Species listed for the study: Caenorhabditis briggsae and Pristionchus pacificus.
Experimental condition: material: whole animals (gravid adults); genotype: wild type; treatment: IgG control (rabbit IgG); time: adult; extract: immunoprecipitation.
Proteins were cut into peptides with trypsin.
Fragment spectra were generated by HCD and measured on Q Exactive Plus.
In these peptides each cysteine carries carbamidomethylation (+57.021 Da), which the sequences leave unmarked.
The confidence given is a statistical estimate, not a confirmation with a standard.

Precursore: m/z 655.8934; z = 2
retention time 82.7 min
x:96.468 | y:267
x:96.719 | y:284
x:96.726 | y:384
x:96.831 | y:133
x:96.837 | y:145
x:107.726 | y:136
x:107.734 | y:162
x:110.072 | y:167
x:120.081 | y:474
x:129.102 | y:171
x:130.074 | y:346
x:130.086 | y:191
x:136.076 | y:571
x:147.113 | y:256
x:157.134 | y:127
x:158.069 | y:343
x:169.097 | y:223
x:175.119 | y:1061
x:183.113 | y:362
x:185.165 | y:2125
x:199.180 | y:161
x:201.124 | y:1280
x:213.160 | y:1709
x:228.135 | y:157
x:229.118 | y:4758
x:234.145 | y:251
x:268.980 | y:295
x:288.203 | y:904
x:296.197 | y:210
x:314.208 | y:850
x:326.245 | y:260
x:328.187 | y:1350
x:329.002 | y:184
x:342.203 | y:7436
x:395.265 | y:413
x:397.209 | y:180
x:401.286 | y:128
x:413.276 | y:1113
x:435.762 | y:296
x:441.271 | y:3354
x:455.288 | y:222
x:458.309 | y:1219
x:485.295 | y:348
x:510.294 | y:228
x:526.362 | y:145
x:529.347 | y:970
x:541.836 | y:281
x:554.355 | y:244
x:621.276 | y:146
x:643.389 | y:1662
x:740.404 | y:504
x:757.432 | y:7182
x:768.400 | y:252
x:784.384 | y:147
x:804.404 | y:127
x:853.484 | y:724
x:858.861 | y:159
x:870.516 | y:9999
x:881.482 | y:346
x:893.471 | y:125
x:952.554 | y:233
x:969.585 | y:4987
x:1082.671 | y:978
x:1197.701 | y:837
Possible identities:
* IDIVINNAGILR [probable]
* LDIVINNAGILR [unlikely]
Modifications: none
Chemical formula: C58H103N17O17
Calculated monoisotopic mass: 1309.7718 Da
Cleavages seen: 11 of 11
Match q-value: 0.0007
Order taken from the database: none
Peak labels (top candidate): y1 +R at 175.119 | y2 +L at 288.203 | y3 +I at 401.286 | y4 +G at 458.309 | y5 +A at 529.347 | y6 +N at 643.389 | y7 +N at 757.432 | y8 +I at 870.516 | y8^2 at 435.762 | y9 +V at 969.585 | y9^2 at 485.295 | y10 +I at 1082.671 | y10^2 at 541.836 | y11 +D at 1197.701 | b2 +ID at 229.118 | b3 +I at 342.203 | b4 +V at 441.271 | b5 +I at 554.355 | b8 +NNA at 853.484 | y7-17 at 740.404 | y9-17 at 952.554 | b9-17 at 893.471 | a2 at 201.124 | a3 at 314.208 | a4 at 413.276 | a5 at 526.362 | IV-28 internal at 185.165 | IV internal at 213.160 | IN internal at 228.135 | IVI internal at 326.245 | DIV internal at 328.187